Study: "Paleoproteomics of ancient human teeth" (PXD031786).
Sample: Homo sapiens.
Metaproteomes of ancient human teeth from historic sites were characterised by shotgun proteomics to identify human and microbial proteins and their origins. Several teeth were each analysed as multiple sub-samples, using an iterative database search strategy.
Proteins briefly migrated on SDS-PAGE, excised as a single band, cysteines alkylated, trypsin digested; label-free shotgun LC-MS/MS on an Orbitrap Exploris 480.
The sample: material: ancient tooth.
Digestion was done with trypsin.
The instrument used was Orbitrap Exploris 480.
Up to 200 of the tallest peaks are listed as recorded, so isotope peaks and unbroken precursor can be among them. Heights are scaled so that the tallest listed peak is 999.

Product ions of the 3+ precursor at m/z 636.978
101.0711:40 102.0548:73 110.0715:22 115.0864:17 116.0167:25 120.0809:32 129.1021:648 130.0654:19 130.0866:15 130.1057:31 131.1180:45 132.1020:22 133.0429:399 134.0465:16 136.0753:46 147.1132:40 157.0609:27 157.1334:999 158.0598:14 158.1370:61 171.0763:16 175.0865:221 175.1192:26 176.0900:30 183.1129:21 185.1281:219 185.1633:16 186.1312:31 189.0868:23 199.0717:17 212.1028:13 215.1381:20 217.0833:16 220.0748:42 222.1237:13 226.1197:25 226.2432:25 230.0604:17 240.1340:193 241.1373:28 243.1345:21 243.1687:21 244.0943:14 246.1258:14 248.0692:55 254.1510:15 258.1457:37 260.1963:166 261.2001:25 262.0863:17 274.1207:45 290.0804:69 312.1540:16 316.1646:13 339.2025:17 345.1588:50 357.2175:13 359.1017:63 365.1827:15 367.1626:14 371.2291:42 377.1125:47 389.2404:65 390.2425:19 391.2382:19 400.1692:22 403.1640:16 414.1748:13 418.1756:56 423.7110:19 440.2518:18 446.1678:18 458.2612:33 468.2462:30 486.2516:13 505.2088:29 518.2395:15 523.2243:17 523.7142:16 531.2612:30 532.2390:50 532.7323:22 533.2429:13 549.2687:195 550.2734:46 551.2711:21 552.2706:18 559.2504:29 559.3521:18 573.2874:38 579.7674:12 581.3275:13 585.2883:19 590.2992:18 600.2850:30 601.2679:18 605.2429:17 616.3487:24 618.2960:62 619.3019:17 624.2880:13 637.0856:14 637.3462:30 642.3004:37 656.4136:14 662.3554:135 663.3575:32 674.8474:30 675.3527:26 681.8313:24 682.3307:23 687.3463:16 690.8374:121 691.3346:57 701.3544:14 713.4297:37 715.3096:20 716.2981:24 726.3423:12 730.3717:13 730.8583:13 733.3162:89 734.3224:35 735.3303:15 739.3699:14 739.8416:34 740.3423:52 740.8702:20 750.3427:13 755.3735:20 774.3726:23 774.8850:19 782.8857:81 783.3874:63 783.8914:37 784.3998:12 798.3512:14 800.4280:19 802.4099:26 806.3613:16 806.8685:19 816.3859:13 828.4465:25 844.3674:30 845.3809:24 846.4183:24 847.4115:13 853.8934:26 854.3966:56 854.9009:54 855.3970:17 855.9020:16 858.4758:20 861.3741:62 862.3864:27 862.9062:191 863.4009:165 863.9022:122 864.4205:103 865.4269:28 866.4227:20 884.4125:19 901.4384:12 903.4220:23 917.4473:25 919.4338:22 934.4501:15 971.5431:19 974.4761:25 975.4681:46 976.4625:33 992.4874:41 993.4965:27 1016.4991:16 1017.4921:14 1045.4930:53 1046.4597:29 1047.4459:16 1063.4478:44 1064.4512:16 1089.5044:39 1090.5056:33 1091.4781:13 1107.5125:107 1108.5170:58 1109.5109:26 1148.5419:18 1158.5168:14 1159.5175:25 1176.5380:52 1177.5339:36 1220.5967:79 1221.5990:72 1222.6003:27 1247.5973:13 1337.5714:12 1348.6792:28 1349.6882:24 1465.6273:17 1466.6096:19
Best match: ALC(+57.02)SEKLDQW(+15.99)LC(+57.02)EKL
Certainty: 0.90
Modifications: carbamidomethylation on C3, oxidation on W10 and carbamidomethylation on C12
Explained intensity: 62%
Backbone bonds with an ion: 14 of 14
From protein: Alpha-lactalbumin (LALBA, P00711)
Position in protein: 128-142
Precursor neutral mass: 1907.912 Da
Residues whose order the peaks leave open: none
Labelled peaks:
mz,ion
101.0711,Imm-Q
102.0548,Imm-E
132.1020,y1
133.0429,Imm-C(cam)
134.0465,Imm-C(cam) isotope
157.1334,a2
158.1370,a2 isotope
185.1281,b2
186.1312,b2 isotope
189.0868,internal-SE-CO
199.0717,internal-SE-H2O
217.0833,internal-SE
220.0748,internal-C(+57.02)S-CO
230.0604,internal-C(+57.02)S-H2O
240.1340,internal-EK-H2O
241.1373,internal-EK-H2O isotope
243.1687,y2-NH3
244.0943,internal-DQ
246.1258,internal-LC(+57.02)-CO
248.0692,internal-C(+57.02)S
258.1457,internal-EK
260.1963,y2
261.2001,y2 isotope
262.0863,internal-C(+57.02)E-CO
274.1207,internal-LC(+57.02)
290.0804,internal-C(+57.02)E
316.1646,internal-W(+15.99)L
345.1588,b3
359.1017,internal-C(+57.02)SE-H2O
371.2291,y3-H2O
377.1125,internal-C(+57.02)SE
389.2404,y3
390.2425,y3 isotope
403.1640,internal-LC(+57.02)E
414.1748,b4-H2O
418.1756,internal-C(+57.02)EK
423.7110,y6-H2O++
446.1678,internal-DQW(+15.99)
458.2612,internal-SEKL
486.2516,internal-EKLD
505.2088,internal-C(+57.02)SEK
531.2612,y4-H2O
532.2390,y4-NH3
533.2429,y4-NH3 isotope
549.2687,y4
550.2734,y4 isotope
559.2504,internal-LDQW(+15.99)
624.2880,b10++
662.3554,y5
663.3575,y5 isotope
674.8474,y10++
675.3527,y10++ isotope
730.3717,y11-H2O++
730.8583,y11-NH3++
739.3699,y11++
774.3726,y12-NH3++
782.8857,y12++
783.3874,y12++ isotope
783.8914,y12++ 2nd isotope
784.3998,y12++ 3rd isotope
802.4099,b7
846.4183,y6-H2O
853.8934,y13-H2O++
854.3966,y13-NH3++
854.9009,y13-NH3++ isotope
855.3970,y13-NH3++ 2nd isotope
855.9020,y13-NH3++ 3rd isotope
862.9062,y13++
863.4009,y13++ isotope
863.9022,y13++ 2nd isotope
864.4205,y6
865.4269,y6 isotope
866.4227,y6 2nd isotope
917.4473,b8
919.4338,y14++
974.4761,y7-H2O
975.4681,y7-NH3
992.4874,y7
993.4965,y7 isotope
1045.4930,b9
1089.5044,y8-H2O
1090.5056,y8-H2O isotope
1107.5125,y8
1108.5170,y8 isotope
1109.5109,y8 2nd isotope
1220.5967,y9
1221.5990,y9 isotope
1222.6003,y9 2nd isotope
1348.6792,y10
1349.6882,y10 isotope